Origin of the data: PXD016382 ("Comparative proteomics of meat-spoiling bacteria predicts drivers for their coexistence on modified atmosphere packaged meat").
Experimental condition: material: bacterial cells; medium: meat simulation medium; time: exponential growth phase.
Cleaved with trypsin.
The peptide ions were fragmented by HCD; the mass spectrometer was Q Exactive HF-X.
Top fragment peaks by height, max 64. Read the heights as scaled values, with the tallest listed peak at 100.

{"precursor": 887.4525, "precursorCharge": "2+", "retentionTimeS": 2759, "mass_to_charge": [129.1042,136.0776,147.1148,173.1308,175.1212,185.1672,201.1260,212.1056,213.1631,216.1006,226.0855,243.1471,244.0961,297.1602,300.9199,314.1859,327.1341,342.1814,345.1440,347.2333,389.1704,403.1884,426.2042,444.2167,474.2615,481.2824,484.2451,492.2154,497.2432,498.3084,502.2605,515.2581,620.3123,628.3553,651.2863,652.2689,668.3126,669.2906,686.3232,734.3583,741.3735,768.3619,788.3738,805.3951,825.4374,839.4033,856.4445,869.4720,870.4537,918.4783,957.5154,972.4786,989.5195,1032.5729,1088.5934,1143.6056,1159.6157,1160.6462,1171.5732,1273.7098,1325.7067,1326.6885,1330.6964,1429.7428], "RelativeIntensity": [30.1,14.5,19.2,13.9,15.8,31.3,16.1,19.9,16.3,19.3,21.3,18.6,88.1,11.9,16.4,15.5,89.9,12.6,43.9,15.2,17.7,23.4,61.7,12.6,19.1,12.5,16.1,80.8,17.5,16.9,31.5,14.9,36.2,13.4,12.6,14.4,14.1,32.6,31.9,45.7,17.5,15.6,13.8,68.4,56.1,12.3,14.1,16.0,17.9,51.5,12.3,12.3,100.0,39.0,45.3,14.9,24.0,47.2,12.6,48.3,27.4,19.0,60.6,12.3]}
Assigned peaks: 492.2154 = y4 | 620.3123 = y5 | 734.3583 = y6 | 805.3951 = y7 | 918.4783 = y8 | 989.5195 = y9 | 1088.5934 = y10 | 1159.6157 = y11 | 1330.6964 = y13 | 1429.7428 = y14 | 244.0961 = b2 | 345.1440 = b3 | 444.2167 = b4 | 686.3232 = b7 | 788.3738 = y7-NH3 | 972.4786 = y9-NH3 | 226.0855 = b2-H2O | 327.1341 = b3-H2O | 426.2042 = b4-H2O | 668.3126 = b7-H2O | 669.2906 = b7-NH3 | 768.3619 = b8-NH3 | 839.4033 = b9-NH3 | 216.1006 = a2 | 173.1308 = int(TV-CO) | 201.1260 = int(TV) | 212.1056 = int(PN) | 243.1471 = int(NK) | 314.1859 = int(ANK) | 342.1814 = int(VGNA)
Top hit: NETVGNAVALANKPNFD
Probability: 99%
Precursor mass error: +11.9 ppm | Cleavages seen: 11 of 16 | Precursor neutral mass: 1772.890 Da | Cleavage: one end was not made by the enzyme | Order not fixed by the main ion series: N1-E2, G5-N6, P14-D17